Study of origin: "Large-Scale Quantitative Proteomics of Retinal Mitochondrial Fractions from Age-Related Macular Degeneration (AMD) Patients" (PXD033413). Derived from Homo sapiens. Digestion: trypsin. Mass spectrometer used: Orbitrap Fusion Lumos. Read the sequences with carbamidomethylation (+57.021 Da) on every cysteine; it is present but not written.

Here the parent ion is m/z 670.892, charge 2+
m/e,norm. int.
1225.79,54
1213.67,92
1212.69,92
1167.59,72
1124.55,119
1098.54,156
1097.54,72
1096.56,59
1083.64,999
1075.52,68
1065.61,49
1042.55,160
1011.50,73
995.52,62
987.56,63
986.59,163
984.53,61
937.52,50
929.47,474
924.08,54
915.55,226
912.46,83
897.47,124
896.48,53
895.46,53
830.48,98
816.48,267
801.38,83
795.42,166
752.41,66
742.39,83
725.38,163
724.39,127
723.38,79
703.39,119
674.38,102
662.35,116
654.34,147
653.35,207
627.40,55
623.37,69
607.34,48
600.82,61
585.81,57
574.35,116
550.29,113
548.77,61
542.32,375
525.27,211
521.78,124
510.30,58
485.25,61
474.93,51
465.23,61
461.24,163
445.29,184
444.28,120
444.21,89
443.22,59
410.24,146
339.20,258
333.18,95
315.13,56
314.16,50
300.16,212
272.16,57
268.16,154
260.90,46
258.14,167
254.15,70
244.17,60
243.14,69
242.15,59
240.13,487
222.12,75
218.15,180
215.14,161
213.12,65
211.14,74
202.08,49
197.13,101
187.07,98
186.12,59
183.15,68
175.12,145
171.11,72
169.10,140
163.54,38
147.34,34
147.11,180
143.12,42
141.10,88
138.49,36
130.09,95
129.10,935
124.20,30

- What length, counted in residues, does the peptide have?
  The peptide has 12 residues.

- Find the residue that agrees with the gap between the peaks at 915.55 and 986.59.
  That is a gap of 71.04, so it matches alanine (A) (residue mass 71.04).

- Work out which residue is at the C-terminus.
  Lysine, K.

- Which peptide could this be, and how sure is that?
  KEPAVLELEGKK, 0.99

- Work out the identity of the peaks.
  y1-H2O (129.10); y1-NH3 (130.09); y1 (147.11); b2-H2O (240.13); b2 (258.14); int. PAV (268.16); int. LEG (300.16); y10++ (542.32); y5 (574.35); int. PAVLEL (623.37); y6 (703.39); y7 (816.48); y8 (915.55); y9 (986.59); y10 (1083.64); y11 (1212.69)

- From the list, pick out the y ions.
  y1, y5, y6, y7, y8, y9, y10 and y11.

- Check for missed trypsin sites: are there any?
  2; cleavage was missed after K1 and K11.